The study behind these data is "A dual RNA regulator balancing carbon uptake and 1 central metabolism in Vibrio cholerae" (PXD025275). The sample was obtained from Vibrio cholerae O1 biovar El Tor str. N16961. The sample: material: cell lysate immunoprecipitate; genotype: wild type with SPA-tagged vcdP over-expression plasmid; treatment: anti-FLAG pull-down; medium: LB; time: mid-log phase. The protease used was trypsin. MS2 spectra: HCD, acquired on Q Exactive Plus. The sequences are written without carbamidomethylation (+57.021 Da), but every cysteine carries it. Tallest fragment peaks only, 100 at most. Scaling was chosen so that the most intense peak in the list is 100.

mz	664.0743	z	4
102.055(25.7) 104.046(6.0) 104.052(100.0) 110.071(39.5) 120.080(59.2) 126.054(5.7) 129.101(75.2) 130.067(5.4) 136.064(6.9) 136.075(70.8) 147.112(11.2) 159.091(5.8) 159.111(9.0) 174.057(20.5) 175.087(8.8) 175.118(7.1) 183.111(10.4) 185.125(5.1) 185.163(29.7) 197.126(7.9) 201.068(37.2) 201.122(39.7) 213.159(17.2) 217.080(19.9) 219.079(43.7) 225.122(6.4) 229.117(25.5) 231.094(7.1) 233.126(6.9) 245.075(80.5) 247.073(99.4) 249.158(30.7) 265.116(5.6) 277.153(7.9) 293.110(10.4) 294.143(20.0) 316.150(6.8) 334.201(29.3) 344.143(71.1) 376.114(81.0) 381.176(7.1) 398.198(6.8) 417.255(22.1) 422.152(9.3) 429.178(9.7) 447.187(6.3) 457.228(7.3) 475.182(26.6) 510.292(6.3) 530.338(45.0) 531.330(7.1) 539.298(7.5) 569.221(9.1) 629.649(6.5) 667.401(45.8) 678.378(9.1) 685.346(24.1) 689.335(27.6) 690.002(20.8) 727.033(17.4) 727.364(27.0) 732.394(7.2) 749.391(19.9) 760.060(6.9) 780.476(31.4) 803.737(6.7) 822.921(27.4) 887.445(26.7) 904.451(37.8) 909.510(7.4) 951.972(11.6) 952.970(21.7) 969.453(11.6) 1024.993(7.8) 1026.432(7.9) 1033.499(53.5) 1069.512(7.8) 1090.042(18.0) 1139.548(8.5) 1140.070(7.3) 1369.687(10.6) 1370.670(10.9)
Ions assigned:
y1	147.112
y3	417.255
y4	530.338
y5	667.401
y5^2	334.201
y6	780.476
y7	909.510
y12	1369.687
y12^2	685.346
y12^3	457.228
y13^2	749.391
y14^2	822.921
y15^2	887.445
y16^2	951.972
y17^2	1033.499
y17^3	689.335
y18^2	1090.042
y18^3	727.033
y19^3	760.060
b2	247.073
b3	376.114
b4	475.182
y1-18	129.101
y17-17^2	1024.993
a2	219.079
a4	447.187
internal VI-28	185.163
internal EV-28	201.122
internal VI	213.159
internal DE-28	217.080
internal EV	229.117
internal DE	245.075
internal IY-28	249.158
internal YE-28	265.116
internal IY	277.153
internal YE	293.110
internal DEV	344.143
internal YEE	422.152
internal YEEF	569.221
imm E	102.055
imm M	104.052
imm H	110.071
imm F	120.080
imm Y	136.075
y18^3 isotope	727.364
Top candidate: MDEVIYEEFKGTGNMELHLNRK [99%]
Chemical formula: C115H181N31O37S2
Intensity explained: 79%
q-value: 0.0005
Protein match: Transcription termination factor Rho (rho, Q9KV50)
Position in protein: 327-348
Taxon: Vibrio cholerae